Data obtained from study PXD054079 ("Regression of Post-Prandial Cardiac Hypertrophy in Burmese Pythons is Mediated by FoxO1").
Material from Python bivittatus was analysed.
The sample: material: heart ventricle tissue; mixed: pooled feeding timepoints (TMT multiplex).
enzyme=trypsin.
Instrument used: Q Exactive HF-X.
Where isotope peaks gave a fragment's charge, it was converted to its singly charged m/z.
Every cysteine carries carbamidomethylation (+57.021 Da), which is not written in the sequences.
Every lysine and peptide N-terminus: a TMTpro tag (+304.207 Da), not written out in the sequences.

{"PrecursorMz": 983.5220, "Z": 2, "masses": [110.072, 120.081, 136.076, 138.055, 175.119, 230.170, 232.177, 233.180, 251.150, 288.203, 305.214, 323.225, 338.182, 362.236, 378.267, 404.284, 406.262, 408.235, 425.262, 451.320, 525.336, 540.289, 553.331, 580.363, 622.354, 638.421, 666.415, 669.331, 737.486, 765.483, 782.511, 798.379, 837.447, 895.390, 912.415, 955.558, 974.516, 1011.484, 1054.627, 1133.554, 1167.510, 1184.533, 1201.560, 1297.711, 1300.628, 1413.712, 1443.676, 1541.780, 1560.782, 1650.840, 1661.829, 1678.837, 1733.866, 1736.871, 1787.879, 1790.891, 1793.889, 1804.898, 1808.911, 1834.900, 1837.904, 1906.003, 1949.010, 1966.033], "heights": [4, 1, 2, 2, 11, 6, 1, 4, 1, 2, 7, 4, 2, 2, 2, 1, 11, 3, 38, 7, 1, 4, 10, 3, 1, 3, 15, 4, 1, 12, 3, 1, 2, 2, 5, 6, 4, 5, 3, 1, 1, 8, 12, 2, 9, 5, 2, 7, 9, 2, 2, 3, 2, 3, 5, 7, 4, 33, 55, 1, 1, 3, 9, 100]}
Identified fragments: 175.119 y1 +R, 288.203 y2 +L, 425.262 y3 +H, 540.289 y4 +D, 669.331 y5 +E, 798.379 y6 +E, 912.415 y7 +N, 1011.484 y8 +V, 1201.560 y9 +W[+3.9949], 1300.628 y10 +V, 1413.712 y11 +L, 1560.782 y12 +F, 406.262 b1 +T, 553.331 b2 +F, 666.415 b3 +L, 765.483 b4 +V, 955.558 b5 +W[+3.9949], 1054.627 b6 +V, 1297.711 b8 +NE, 1541.780 b10 +ED, 1678.837 b11 +H, 408.235 y3-NH3, 895.390 y7-NH3, 1184.533 y9-NH3, 378.267 a1, 525.336 a2, 638.421 a3, 737.486 a4, 1650.840 a11, 974.516 precursor-H2O++, 1966.033 precursor, 251.150 int(HL), 110.072 H immonium, 120.081 F immonium, 305.214 tag ion
Plausible peptides:
  TFLVW[+3.9949]VNEEDHLR, probability 90%
Molecular formula: C83[13C]7H137N21[15N]2O26; Explained intensity: 65%; Bond coverage: 12 of 12; From protein: Creatine kinase M-type (CKM, A0A9F2QYM1); Neutral mass: 1965.029 Da; Residues whose order the peaks leave open: none